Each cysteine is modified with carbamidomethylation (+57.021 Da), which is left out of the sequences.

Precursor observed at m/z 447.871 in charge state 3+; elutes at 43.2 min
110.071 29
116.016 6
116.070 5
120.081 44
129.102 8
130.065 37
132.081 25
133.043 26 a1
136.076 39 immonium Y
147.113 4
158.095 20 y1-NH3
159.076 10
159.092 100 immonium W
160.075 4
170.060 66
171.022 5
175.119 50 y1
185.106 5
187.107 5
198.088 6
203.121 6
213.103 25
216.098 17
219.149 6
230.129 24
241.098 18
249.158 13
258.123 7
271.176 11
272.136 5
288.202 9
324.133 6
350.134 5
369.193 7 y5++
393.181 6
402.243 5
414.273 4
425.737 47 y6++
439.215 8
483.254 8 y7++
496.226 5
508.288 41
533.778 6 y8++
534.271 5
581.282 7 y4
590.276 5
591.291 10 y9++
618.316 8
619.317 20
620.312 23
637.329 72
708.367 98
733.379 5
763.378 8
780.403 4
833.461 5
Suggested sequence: CDTDLRGWYR (very strong)
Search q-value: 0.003
Species: Homo sapiens
Cleavage: one end was not made by the enzyme
Residues the ladder does not order: G7-Y9

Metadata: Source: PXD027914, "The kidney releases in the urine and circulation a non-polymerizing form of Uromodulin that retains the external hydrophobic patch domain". Species of origin: Homo sapiens. Sample details: material: urine; method: Orbitrap Exploris 480, FAIMS 3 compensation voltages, 180 min gradient. The digesting enzyme was trypsin. Fragmentation: HCD.